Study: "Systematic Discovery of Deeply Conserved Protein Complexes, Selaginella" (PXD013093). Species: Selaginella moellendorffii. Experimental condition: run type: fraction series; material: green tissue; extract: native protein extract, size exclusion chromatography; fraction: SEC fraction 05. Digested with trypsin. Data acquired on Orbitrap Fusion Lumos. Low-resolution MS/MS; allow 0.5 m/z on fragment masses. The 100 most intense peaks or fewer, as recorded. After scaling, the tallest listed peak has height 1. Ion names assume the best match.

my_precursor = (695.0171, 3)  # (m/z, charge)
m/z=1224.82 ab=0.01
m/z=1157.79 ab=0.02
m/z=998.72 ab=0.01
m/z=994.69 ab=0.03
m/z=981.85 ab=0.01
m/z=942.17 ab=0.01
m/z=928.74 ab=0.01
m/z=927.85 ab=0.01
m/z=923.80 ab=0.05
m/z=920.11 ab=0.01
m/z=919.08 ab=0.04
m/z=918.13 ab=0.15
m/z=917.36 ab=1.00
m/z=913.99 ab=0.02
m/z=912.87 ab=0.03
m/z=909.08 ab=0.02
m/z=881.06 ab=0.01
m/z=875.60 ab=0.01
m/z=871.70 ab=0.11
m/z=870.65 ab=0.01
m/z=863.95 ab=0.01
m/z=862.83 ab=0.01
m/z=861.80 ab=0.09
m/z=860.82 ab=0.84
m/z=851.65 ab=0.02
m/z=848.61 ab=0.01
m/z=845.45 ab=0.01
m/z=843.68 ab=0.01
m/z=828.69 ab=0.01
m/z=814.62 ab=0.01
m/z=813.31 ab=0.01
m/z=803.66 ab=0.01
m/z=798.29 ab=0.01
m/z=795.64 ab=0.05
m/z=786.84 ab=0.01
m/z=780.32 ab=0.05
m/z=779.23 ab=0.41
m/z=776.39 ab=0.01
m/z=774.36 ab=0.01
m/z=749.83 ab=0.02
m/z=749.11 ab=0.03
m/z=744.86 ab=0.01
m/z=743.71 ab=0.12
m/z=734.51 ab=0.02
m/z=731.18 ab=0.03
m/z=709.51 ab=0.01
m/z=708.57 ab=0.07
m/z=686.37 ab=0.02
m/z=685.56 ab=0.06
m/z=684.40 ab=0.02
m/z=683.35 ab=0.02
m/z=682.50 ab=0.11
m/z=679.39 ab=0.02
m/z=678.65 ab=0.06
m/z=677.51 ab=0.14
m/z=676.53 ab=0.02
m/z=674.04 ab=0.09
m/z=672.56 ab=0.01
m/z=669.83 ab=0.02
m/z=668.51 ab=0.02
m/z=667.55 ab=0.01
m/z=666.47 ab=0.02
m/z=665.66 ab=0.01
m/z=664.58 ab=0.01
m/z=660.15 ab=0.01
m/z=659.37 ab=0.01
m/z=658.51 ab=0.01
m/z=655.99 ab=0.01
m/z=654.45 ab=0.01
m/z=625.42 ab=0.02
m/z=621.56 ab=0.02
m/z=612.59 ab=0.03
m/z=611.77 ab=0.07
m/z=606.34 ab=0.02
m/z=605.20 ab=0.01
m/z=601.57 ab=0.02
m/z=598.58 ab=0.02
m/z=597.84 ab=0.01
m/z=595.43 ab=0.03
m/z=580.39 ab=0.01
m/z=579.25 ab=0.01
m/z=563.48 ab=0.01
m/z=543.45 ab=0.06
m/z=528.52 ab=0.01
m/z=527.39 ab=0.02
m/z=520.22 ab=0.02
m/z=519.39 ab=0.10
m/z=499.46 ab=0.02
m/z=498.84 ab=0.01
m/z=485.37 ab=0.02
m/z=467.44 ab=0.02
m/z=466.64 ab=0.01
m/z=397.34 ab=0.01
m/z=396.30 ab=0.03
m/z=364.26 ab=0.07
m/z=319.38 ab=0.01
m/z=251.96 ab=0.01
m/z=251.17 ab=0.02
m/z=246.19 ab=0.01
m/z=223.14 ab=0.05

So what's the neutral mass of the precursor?
2082.029 Da, calculated as (m/z − 1.00728) × 3.

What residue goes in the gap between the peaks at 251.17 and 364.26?
A residue mass of 113.08, that of leucine or isoleucine (L/I), matches the observed gap of 113.09.

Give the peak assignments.
a(2): 223.14
b(2): 251.17
b(3): 364.26
y(5): 595.43
y(16)^3+: 611.77
y(12)-18^2+: 669.83
y(13)^2+: 743.71
y(14)^2+: 779.23
y(15)^2+: 860.82
y(7): 871.70
y(16)^2+: 917.36

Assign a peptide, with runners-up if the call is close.
SYLYAEDVAEAFEVVLHK, 0.99

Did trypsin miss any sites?
The peptide contains none.

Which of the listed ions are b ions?
b2 and b3.

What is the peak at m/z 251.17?
Ion b(2) is the peak at m/z 251.17: the first 2 residues (SY), charge 1+.